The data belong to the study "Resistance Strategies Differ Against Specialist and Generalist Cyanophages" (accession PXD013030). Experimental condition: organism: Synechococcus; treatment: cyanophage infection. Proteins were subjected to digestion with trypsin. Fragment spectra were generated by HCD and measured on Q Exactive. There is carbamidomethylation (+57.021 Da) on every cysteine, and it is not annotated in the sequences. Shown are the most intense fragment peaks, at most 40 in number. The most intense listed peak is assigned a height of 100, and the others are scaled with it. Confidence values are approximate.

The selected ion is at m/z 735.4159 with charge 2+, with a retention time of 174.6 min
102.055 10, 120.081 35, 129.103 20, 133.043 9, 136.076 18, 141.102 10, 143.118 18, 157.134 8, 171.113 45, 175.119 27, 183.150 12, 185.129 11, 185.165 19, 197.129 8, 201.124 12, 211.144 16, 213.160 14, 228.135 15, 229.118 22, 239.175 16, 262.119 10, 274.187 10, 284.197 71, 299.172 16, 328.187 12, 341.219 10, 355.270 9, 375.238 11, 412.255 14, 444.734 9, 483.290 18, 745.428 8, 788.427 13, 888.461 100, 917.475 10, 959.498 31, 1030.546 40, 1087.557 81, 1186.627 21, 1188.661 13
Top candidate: VALVGAAPAVMDSLR (confidence 99%)
Theoretical neutral mass: 1468.8072 Da
Matched intensity: 61%
Cleavages seen: 7 of 14
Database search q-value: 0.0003
Neutral mass: 1468.817 Da
Order not fixed by the main ion series: V1-A2, G5-A6, P8-D12, S13-L14
Fragment annotation: 143.118 = a2, 157.134 = AL-CO internal, 171.113 = b2, 175.119 = y1, 185.129 = AL internal, 185.165 = LV-CO internal, 201.124 = SL internal, 213.160 = LV internal, 228.135 = VGA internal, 284.197 = b3, 299.172 = VGAA internal, 341.219 = ALVG internal, 375.238 = y3, 444.734 = y8++, 888.461 = y8, 959.498 = y9, 1087.557 = y11, 1186.627 = y12